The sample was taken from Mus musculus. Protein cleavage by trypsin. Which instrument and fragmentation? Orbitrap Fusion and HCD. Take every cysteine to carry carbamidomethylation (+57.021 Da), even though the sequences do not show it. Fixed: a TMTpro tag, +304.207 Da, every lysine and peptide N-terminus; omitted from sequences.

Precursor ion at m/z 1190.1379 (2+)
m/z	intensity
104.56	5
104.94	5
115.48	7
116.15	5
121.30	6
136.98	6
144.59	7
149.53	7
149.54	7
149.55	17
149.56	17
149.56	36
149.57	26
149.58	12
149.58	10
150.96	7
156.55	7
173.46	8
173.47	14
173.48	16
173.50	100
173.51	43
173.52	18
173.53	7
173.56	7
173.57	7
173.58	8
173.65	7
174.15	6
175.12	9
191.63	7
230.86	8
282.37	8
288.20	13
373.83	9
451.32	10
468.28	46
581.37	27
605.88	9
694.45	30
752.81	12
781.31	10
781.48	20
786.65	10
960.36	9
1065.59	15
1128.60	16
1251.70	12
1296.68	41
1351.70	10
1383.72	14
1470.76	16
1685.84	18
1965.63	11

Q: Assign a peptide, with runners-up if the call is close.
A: YLLSQSSPAPLTAAEEELR 0.99

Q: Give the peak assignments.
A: 175.12 -> y1+, 288.20 -> y2+, 468.28 -> b1+, 581.37 -> b2+, 694.45 -> b3+, 781.48 -> b4+, 1065.59 -> b7-H2O+, 1128.60 -> y10+, 1251.70 -> b9+, 1296.68 -> y12+, 1383.72 -> y13+, 1470.76 -> y14+, 1685.84 -> y16+

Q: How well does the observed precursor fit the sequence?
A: A theoretical m/z of 1190.1400 puts the error at -1.7 ppm.

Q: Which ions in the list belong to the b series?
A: b1, b2, b3, b4 and b9.

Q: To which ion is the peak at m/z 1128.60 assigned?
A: The peak at m/z 1128.60 is assigned to y10+, which represents the last 10 residues (PLTAAEEELR), charge 1+.